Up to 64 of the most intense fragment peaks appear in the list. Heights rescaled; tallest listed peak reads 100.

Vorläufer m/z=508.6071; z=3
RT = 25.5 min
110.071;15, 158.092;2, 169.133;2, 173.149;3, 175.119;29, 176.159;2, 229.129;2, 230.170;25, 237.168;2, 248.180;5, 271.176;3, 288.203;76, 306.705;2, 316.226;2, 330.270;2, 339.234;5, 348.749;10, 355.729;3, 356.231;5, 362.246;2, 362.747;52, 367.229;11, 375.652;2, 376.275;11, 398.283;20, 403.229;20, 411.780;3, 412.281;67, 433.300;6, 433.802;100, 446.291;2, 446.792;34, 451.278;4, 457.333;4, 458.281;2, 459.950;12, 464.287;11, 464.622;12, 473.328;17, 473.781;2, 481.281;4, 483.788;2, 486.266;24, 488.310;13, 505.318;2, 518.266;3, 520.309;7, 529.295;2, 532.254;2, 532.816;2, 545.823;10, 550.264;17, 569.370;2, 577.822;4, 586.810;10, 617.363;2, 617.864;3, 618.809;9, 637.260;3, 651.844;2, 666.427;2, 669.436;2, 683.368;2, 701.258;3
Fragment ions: 175.119 is y1, 288.203 is y2, 403.229 is y3, 550.264 is y4, 701.258 is y5, 367.229 is b1, 362.747 is b2(2+), 412.281 is b3(2+), 618.809 is b6(2+), 158.092 is y1-NH3, 271.176 is y2-NH3, 486.266 is y4-CH4SO, 532.254 is y4-H2O, 637.260 is y5-CH4SO, 339.234 is a1, 457.333 is int. K(tmt)V, 110.071 is imm(H), 230.170 is cleaved tag
Suggested sequence: (tmt)-HK(tmt)VC(triox)M(ox)DLR
Est. probability: 90%
Mods: a TMT 6/10/11-plex tag on the N-terminus, a TMT 6/10/11-plex tag on K2, trioxidation on C4 and oxidation on M5
Formula: C57[13C]8H112N16[15N]2O19S2
Calculated mass: 1522.8002 Da
Intensity explained: 51%
Bonds covered: 7 of 7
Source protein: Troponin I, fast skeletal muscle (Tnni2, P13412)
Residues the ladder does not order: none

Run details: The sample originates from Mus musculus. The study asks how the natural compound Corylin delays aging in mice, using proteome, phosphoproteome and lysine acetylome profiling of quadriceps, kidney and liver from male and female mice. Young, aged, and aged Corylin-treated mice are compared, with samples multiplexed by TMT 10-plex labeling alongside a pooled reference channel. These runs are the phosphoproteome part. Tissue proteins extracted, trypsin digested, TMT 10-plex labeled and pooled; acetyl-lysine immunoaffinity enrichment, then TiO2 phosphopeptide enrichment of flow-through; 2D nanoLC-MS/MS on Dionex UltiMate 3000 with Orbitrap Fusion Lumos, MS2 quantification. Conditions of this sample: strain: C57BL/6J; material: quadriceps muscle; extract: TiO2 phosphopeptide enrichment (acetyl-lysine flow-through); sex: female; mixed groups: young, aged, aged + Corylin, pooled reference. Enzyme used for proteolysis: trypsin. The experiment used Orbitrap Fusion Lumos as its mass spectrometer.